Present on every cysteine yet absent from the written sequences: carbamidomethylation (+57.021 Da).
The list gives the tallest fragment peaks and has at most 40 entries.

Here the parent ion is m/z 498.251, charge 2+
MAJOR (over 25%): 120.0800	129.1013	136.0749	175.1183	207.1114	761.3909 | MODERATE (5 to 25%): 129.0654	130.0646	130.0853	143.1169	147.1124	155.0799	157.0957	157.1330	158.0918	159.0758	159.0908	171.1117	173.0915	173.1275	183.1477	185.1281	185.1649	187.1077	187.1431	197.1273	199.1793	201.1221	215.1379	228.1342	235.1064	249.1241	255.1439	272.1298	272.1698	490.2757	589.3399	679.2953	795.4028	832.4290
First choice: YAGDVAFPR, near certain, 99%
Modifications: none | Monoisotopic mass: 994.4872 Da | Intensity explained: 59% | Bonds covered: 6 of 8 | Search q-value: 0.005
Peaks accounted for: 136.0749 -> imm(Y); 120.0800 -> imm(F); 175.1183 -> y1+; 207.1114 -> a2+; 761.3909 -> y7+; 832.4290 -> y8+; 235.1064 -> b2+; 589.3399 -> y5+; 143.1169 -> int. VA-CO; 490.2757 -> y4+; 272.1698 -> y2+; 171.1117 -> int. VA; 158.0918 -> y1-NH3+; 255.1439 -> y2-NH3+; 129.0654 -> int. AG

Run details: The sample: material: tomb wall material. enzyme=trypsin. The peptides were measured on Orbitrap Exploris 480.